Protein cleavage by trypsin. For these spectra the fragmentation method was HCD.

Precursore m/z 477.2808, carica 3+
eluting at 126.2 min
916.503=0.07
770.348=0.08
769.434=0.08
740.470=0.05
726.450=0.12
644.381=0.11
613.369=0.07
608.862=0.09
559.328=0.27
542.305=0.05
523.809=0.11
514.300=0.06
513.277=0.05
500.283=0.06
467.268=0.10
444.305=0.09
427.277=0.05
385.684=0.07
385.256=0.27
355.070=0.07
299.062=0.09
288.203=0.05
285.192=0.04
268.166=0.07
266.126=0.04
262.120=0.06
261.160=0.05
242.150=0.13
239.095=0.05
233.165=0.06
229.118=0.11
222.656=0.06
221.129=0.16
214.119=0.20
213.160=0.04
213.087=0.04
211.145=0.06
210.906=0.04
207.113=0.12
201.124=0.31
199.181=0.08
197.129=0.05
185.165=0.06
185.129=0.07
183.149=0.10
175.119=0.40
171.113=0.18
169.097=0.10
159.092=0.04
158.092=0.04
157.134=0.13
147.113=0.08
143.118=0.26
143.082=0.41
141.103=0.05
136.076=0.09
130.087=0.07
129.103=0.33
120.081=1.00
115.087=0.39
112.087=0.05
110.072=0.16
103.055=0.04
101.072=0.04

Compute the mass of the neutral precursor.
1428.821 Da [(m/z − 1.00728) × 3].

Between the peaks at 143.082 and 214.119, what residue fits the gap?
Gap of 71.037 observed, consistent with residue mass 71.037 for alanine (A).

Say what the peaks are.
175.119 y1 +R | 444.305 y3 +IR | 222.656 y3++ | 559.328 y4 +D | 467.268 y7++ +FNL | 523.809 y8++ +L | 608.862 y10++ +VA | 143.082 b2 +AA | 214.119 b3 +A | 644.381 b7 | 158.092 y1-NH3 | 427.277 y3-NH3 | 542.305 y4-NH3 | 769.434 y6-NH3 | 916.503 y7-NH3 | 115.087 a2 | 143.118 internal-AV-CO | 157.134 internal-AL-CO | 171.113 internal-AV | 185.129 internal-AL | 201.124 internal-LD-CO | 229.118 internal-LD | 233.165 internal-LF-CO | 242.150 internal-AAV | 261.160 internal-LF | 262.120 internal-FN | 112.087 Imm-R-NH3 | 120.081 Imm-F

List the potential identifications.
* AAAVALFNLDIRR [firm, 99%]

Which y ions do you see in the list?
y1, y3, y4, y7, y8 and y10.

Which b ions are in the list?
b2, b3 and b7.

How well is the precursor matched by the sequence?
The theoretical m/z is 477.2807, which gives an error of +0.3 ppm.

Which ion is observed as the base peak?
What appears at m/z 120.081 is Imm-F, namely the immonium ion of phenylalanine.